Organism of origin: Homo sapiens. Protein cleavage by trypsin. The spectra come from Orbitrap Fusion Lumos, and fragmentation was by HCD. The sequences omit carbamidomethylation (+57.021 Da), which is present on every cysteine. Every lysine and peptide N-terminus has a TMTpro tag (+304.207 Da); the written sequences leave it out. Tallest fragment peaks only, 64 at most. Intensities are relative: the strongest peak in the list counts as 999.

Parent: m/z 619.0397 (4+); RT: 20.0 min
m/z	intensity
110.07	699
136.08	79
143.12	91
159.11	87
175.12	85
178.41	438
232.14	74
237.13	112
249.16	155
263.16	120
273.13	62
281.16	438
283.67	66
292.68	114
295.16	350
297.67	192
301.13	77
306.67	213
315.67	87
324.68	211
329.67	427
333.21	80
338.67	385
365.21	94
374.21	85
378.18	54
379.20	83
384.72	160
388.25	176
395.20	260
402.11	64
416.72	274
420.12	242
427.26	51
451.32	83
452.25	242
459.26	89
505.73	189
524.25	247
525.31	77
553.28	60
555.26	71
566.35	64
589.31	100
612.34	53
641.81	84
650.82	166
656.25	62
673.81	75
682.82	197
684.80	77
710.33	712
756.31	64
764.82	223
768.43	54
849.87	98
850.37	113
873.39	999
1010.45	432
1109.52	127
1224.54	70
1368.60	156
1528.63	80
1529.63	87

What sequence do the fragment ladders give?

Precursor record: m/z 619.0397 | charge 4+ | neutral mass 2472.130 Da.

y ladder from the C-terminus, baseline water + proton = 19.018:
y1 175.12: +156.10 = R
y2 232.14: +57.02 = G
y3 395.20: +163.06 = Y
y4 524.25: +129.05 = E
y5 710.33: +186.08 = W
y6 873.39: +163.06 = Y
y7 1010.45: +137.06 = H
y8 1109.52: +99.07 = V
y9 1224.54: +115.02 = D
y11 1368.60: +144.06 = tentatively G + S, order unknown
y12 1528.63: +160.03 = C(+57.02)
From: last y ion; to: whole peptide (MH+); difference: 944.51 = residues not identified by this step

b series, reading in from the N-terminus, initial value a proton (1.007):
b1 452.25: +451.24 = M(+15.99) with the terminal +304.21
b2 589.31: +137.06 = H

Between the cleavages of b 589.31 and y 1528.63, by the precursor mass: 356.20 = residues not identified by this step

Reading, N- to C-terminus: M(+15.99)H{356.20}C{144.06}DVHYWEYGR (unresolved stretches are given as masses).

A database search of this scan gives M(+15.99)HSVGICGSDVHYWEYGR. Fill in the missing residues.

SVGI weighs 356.206, for the gap of 356.20.
GS weighs 144.053, for the gap of 144.06.
Its calculated mass is 2472.128 Da, and the precursor gives 2472.130.

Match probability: 0.99
What each peak is: 175.12 y(1) | 232.14 y(2) | 395.20 y(3) | 524.25 y(4) | 710.33 y(5) | 873.39 y(6) | 1010.45 y(7) | 505.73 y(7)²⁺ | 1109.52 y(8) | 555.26 y(8)²⁺ | 1224.54 y(9) | 1368.60 y(11) | 684.80 y(11)²⁺ | 1528.63 y(12) | 764.82 y(12)²⁺ | 849.87 y(14)²⁺ | 452.25 b(1) | 589.31 b(2) | 295.16 b(2)²⁺ | 338.67 b(3)²⁺ | 416.72 b(5)²⁺ | 553.28 b(7)²⁺ | 682.82 b(10)²⁺ | 378.18 y(3)-NH3 | 756.31 y(12)-NH3²⁺ | 525.31 b(2)-CH4SO | 612.34 b(3)-CH4SO | 329.67 b(3)-H2O²⁺ | 379.20 b(4)-H2O²⁺ | 768.43 b(5)-CH4SO | 673.81 b(10)-H2O²⁺ | 237.13 int VH | 273.13 int HY-CO | 301.13 int HY | 420.12 int CGSD | 110.07 H immonium | 136.08 Y immonium | 850.37 y(14)²⁺+i | 1529.63 y(12)+i